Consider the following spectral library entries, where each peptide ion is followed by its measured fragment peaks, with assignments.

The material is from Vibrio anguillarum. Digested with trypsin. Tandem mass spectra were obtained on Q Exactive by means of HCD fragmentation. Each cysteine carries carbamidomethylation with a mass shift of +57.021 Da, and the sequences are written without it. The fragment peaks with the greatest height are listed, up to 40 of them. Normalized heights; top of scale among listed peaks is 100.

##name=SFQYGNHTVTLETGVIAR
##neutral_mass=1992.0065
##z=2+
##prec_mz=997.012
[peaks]
158.092[12] y1-17 | 175.119[78] y1
207.113[100] a2 | 229.129[12] y2-17
235.108[51] b2 | 239.114[18] int(HT)
246.156[27] y2 | 252.109[20] int(NH)
252.134[11] | 264.134[11]
276.134[13] int(FQ) | 342.214[11] y3-17
359.240[25] y3 | 363.166[55] b3
515.331[26] y5 | 616.378[62] y6
639.862[24] y12-18^2 | 648.866[10] y12^2
649.371[11] y12^2+i | 745.421[40] y7
806.357[13] a7 | 807.424[16] y15-17^2
815.931[21] y15^2 | 834.353[21] b7
858.506[31] y8 | 862.445[12]
862.942[15] | 870.954[15] y16-18^2
871.453[32] y16-17^2 | 935.401[16] b8
959.553[82] y9 | 979.495[18]
988.008[20] prec-18^2 | 988.504[48] prec-17^2
1034.471[9] b9 | 1058.621[50] y10
1159.670[70] y11 | 1296.729[29] y12
1467.793[26] y14 | 1630.857[14] y15
Confidence in the match: 99%

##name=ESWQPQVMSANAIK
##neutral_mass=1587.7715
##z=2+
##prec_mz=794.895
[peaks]
129.066[6] | 129.102[6] y1-18
130.065[6] | 130.086[5] y1-17
132.081[4] | 136.076[5]
147.113[9] y1 | 159.092[100] Imm-W
170.060[8] | 173.129[5]
175.119[9] | 183.077[4]
187.087[20] | 204.113[16]
217.082[4] b2 | 226.119[20] int(QP)
240.098[6] | 274.119[8] int(SW)
298.119[26] | 315.145[24] int(WQ)
325.187[16] int(PQV) | 337.151[7]
339.145[4] | 344.156[4] int(SANA)
357.156[7] | 359.240[5]
367.140[14] | 385.151[25] b3-18
402.178[7] int(SWQ) | 420.188[6]
445.278[6] y4 | 456.228[5] int(PQVM)
529.788[7] y10^2 | 584.813[4] y11-18^2
603.347[9] y6 | 701.851[5]
734.388[12] y7 | 799.376[5]
833.457[7] y8 | 1058.568[38] y10
Confidence in the match: 99%

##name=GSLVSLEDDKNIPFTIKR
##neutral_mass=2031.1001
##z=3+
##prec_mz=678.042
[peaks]
147.113[12] | 155.082[7]
173.129[24] int(SL-28) | 175.119[33] y1
185.165[13] | 201.123[17] int(SL)
217.134[9] | 222.124[10]
226.119[12] | 240.134[100] b3-18
243.134[6] int(LE) | 244.129[9] int(DK)
258.145[30] b3 | 262.140[27]
266.114[8] | 303.214[8] y2
329.218[9] | 346.176[7] int(PFT)
373.172[11] | 381.237[18] y6^2
391.181[7] | 504.268[9]
517.346[15] y4 | 522.196[10]
659.251[8] | 664.414[12] y5
738.395[7] y12^2 | 761.467[100] y6
794.940[6] y13^2 | 795.442[7] y13^2+i
802.356[7] | 829.947[7] y14-17^2
838.454[22] y14^2 | 838.956[27] y14^2+i
866.903[17] | 874.550[9] y7
887.991[11] y15^2 | 961.464[8]
988.594[13] y8 | 1158.562[7] b11
Confidence in the match: 99%